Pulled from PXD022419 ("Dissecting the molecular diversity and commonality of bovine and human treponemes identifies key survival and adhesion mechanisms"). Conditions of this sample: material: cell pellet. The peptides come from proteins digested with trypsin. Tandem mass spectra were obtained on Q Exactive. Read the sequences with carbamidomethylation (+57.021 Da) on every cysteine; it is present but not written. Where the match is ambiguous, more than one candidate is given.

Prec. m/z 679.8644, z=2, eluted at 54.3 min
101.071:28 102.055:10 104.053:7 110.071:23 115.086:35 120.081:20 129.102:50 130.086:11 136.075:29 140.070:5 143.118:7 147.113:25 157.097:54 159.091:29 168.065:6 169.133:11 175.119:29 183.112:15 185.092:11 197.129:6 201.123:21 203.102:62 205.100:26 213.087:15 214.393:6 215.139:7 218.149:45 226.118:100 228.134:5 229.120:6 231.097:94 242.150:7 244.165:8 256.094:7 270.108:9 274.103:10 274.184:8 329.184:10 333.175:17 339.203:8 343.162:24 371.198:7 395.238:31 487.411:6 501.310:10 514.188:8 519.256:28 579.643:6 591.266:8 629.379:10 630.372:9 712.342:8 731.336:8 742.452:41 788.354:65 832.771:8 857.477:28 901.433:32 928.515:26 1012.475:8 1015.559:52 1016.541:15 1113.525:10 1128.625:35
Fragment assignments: y1 +R = 175.119; y2 +V = 274.184; y4 +LN = 501.310; y5 +Q = 629.379; y6 +L = 742.452; y7 +D = 857.477; y8 +A = 928.515; y9 +S = 1015.559; y10 +L = 1128.625; b2 +TE = 231.097; y3-NH3 = 371.198; b2-H2O = 213.087; b7-H2O = 712.342; a2 = 203.102; int. SAD = 274.103; Q immonium = 101.071; E immonium = 102.055
Match: TELSADLQLNVR, 99%
PTMs: none; Chemical formula: C57H99N17O21; Calculated mass: 1357.7201 Da; Mass error: -4.3 ppm; Backbone bonds with an ion: 9 of 11; Protein match: Autotransporter domain-containing protein (HMPREF9195_01204, A0AA87NRW3); Stretches of unproven order: T1-E2, L9-N10
Another precursor seems to contribute: TMPQIGPDWDAK (2+, m/z 679.82): y1 = 147.113; y2 = 218.149; y3 = 333.175; y4 = 519.256; y6 = 731.336; y7 = 788.354; y8 = 901.433